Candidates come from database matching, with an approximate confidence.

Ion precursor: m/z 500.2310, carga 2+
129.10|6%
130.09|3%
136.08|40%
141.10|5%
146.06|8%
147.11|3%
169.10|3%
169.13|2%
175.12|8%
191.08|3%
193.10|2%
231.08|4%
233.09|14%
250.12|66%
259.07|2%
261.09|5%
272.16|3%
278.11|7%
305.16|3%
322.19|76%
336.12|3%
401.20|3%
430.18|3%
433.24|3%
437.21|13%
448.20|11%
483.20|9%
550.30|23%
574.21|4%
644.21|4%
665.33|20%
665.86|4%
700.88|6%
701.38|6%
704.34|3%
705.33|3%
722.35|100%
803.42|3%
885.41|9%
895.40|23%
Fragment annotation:
175.12 → y1 +R
322.19 → y2 +F
437.21 → y3 +D
550.30 → y4 +L
665.33 → y5 +D
722.35 → y6 +G
885.41 → y7 +Y
278.11 → b2 +NY
305.16 → y2-NH3
704.34 → y6-H2O
261.09 → b2-NH3
250.12 → a2
336.12 → YGD internal
136.08 → Imm-Y
Leading candidate: NYGDLDFR
How sure: 99%
Other candidates: nothing close
Modifications: none
Molecular formula: C44H62N12O15
Calculated monoisotopic mass: 998.4458 Da
Precursor error: +1.7 ppm
Share of listed intensity explained: 73%
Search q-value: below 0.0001
From protein: UDP-N-acetylglucosamine--N-acetylmuramyl-(pentapeptide) pyrophosphoryl-undecaprenol N-acetylglucosamine transferase (murG, B2UPW1)
Measured neutral mass: 998.447 Da
Residues the ladder does not order: none

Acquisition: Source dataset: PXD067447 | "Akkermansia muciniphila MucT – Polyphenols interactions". The specimen is from Akkermansia muciniphila ATCC BAA-835. Sample conditions: strain: MucT (ATCC BAA-835); material: cells; medium: basal medium; treatment: vehicle control; time: 21 h. The protease used was trypsin. The mass spectrometer used was Orbitrap Exploris 480, with HCD as the fragmentation method.